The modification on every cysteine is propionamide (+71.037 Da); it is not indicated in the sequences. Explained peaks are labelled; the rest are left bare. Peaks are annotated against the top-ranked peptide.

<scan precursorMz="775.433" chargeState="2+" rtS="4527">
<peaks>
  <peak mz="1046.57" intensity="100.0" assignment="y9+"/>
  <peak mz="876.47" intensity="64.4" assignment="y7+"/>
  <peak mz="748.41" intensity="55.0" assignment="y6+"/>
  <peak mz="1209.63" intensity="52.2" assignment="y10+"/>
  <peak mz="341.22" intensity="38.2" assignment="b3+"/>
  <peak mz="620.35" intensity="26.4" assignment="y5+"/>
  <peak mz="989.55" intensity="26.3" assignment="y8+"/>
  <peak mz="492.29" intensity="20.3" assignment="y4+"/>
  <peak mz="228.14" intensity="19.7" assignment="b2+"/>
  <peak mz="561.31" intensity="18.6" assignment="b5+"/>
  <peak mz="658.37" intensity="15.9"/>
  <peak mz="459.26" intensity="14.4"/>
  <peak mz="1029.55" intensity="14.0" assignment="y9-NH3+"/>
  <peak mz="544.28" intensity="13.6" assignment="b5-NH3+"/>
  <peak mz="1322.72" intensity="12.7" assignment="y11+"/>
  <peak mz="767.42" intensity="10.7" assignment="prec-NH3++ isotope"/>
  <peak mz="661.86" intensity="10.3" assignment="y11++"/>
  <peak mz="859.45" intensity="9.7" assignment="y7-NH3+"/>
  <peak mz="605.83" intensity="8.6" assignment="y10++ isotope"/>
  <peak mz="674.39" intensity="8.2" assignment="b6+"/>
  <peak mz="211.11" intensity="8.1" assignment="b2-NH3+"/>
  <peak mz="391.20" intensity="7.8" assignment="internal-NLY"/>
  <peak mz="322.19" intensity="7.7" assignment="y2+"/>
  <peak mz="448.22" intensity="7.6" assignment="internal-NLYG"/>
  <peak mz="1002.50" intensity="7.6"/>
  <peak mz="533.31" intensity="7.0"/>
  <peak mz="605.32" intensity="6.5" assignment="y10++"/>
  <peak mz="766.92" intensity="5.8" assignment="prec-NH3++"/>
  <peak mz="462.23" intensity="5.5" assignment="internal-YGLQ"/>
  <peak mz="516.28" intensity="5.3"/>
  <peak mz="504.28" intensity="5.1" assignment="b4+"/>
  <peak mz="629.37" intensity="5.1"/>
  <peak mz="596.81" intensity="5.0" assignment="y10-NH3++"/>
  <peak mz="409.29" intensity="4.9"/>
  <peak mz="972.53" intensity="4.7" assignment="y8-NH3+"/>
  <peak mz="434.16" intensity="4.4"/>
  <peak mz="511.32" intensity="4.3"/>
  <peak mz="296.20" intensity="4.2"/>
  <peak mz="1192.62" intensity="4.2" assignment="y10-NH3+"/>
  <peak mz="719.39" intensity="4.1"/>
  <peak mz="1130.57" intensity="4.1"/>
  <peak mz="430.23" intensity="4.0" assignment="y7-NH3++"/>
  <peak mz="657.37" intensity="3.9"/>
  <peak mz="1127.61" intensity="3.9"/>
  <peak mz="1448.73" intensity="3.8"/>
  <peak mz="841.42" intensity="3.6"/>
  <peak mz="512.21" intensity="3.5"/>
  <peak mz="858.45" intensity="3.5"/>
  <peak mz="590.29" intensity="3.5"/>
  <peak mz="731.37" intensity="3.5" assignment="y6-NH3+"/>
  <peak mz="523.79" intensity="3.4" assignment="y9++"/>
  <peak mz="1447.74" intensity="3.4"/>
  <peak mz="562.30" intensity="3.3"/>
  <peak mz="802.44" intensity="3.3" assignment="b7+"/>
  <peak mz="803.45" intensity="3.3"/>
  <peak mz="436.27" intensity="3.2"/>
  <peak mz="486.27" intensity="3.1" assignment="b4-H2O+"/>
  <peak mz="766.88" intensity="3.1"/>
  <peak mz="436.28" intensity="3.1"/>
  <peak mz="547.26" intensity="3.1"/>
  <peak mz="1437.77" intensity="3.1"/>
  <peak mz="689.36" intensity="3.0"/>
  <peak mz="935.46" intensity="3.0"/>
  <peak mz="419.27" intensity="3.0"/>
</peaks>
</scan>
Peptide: INLYGLQQQGIFR (prob. 99%)
Modifications: none
Formula: C71H112N20O19
Theoretical neutral mass: 1548.8413 Da
Intensity explained: 81%
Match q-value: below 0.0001
Observed mass: 1548.851 Da
Peptide ends: one end was not made by the enzyme

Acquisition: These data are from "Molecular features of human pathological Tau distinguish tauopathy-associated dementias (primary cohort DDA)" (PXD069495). organism=Homo sapiens. Sample conditions: material: cerebral cortex; clinical group: Alzheimer disease; extract: sarkosyl-insoluble fraction. The digestion used trypsin. Instrument for these spectra: timsTOF Pro.